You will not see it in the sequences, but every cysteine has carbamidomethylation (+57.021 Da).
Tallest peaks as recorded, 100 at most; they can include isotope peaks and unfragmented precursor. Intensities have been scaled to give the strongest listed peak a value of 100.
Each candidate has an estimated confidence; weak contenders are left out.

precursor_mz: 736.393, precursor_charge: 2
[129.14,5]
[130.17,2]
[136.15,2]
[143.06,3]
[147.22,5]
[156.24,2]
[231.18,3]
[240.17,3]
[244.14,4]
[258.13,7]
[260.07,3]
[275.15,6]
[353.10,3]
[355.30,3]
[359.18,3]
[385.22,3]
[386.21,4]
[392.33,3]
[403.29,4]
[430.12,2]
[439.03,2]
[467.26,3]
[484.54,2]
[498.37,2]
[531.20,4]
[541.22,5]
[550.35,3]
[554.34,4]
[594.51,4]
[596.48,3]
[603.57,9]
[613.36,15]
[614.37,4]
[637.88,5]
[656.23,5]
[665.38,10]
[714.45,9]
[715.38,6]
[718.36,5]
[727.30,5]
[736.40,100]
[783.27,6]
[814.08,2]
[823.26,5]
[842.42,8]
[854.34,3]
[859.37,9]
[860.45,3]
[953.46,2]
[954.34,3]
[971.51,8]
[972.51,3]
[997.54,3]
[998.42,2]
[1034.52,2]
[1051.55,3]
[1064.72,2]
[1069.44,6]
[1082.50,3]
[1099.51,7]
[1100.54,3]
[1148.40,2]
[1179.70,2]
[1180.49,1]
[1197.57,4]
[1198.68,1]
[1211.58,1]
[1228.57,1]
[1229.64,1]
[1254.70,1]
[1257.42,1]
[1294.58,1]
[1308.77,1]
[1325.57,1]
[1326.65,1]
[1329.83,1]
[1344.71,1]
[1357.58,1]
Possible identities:
1. AATEQEKTPLQQK | 99%
Calculated mass: 1470.7678 Da | Intensity explained: 41% | Neutral mass: 1470.771 Da | Cleavage: one end was not made by the enzyme
Annotation: y1 = 147.22 | y2 = 275.15 | y3 = 403.29 | y5 = 613.36 | y6 = 714.45 | y7 = 842.42 | y8 = 971.51 | y9 = 1099.51 | y9(2+) = 550.35 | y10 = 1228.57 | y11 = 1329.83 | y11(2+) = 665.38 | b2 = 143.06 | b3 = 244.14 | b8 = 859.37 | b10 = 1069.44 | b11 = 1197.57 | b12 = 1325.57 | y1-H2O = 129.14 | y2-NH3 = 258.13 | y3-H2O = 385.22 | y3-NH3 = 386.21 | y8-H2O = 953.46 | y9-NH3 = 1082.50 | y10-NH3 = 1211.58 | b10-H2O = 1051.55 | b12-NH3 = 1308.77 | parent-H2O(2+) = 727.30 | y5 isotope = 614.37 | b8 isotope = 860.45 | y8 isotope = 972.51 | y9 isotope = 1100.54 | b11 isotope = 1198.68 | y10 isotope = 1229.64

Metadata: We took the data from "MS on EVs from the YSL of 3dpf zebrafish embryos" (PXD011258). The biological source of the sample is Danio rerio. Embryos dissociated with collagenase I; exosomes isolated from supernatant by ultracentrifugation; GFP-trap enrichment; nanoLC C18 100 min gradient on Orbitrap Fusion, HCD with ion trap MS2. Conditions of this sample: material: extracellular vesicles. The proteins had been digested by trypsin. Fragment spectra were generated by HCD and measured on LTQ Orbitrap. The fragment scans are low resolution (about ±0.5 m/z).